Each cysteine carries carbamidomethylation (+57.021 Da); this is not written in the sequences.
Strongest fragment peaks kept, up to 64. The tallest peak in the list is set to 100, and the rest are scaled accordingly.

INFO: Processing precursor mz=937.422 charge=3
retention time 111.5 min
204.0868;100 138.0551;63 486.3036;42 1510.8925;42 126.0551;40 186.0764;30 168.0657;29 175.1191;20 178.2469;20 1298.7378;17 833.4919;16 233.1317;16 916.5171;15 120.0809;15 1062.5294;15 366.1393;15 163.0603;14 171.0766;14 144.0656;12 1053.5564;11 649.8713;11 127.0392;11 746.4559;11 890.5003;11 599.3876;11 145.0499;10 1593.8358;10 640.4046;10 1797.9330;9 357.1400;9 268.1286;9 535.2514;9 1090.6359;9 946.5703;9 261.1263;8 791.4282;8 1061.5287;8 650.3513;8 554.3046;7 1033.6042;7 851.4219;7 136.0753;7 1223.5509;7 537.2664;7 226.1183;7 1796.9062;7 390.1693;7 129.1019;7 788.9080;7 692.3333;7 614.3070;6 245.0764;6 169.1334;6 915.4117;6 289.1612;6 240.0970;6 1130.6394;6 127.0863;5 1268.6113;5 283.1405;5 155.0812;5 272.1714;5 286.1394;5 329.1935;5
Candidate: M[+15.9949]IEN[+1216.4229]GSLSFLPTLR (0.90)
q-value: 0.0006; From protein: Biglycan (BGN, P21810); Position in protein: 267-280; Taxon: Homo sapiens; Measured neutral mass: 2809.244 Da
Annotated peaks:
* 120.0809 = imm. F
* 138.0551 = HexNAc fragment oxonium
* 144.0656 = HexNAc fragment oxonium
* 168.0657 = HexNAc-2H2O oxonium
* 175.1191 = y1
* 186.0764 = HexNAc-H2O oxonium
* 204.0868 = HexNAc oxonium
* 233.1317 = a2
* 261.1263 = b2
* 366.1393 = HexHexNAc oxonium
* 390.1693 = b3
* 486.3036 = y4
* 599.3876 = y5
* 746.4559 = y6
* 833.4919 = y7
* 946.5703 = y8
* 1033.6042 = y9
* 1090.6359 = y10
* 1593.8358 = Y0
* 1796.9062 = Y1

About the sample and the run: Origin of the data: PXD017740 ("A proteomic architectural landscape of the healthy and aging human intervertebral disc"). This sample is of Homo sapiens origin. Experimental condition: material: intervertebral disc; extract: 4M guanidine hydrochloride extract, tryptic peptides; fraction: high pH reversed-phase fraction 2. The peptides come from proteins digested with trypsin. Spectra from Orbitrap Fusion Lumos, fragmentation method HCD.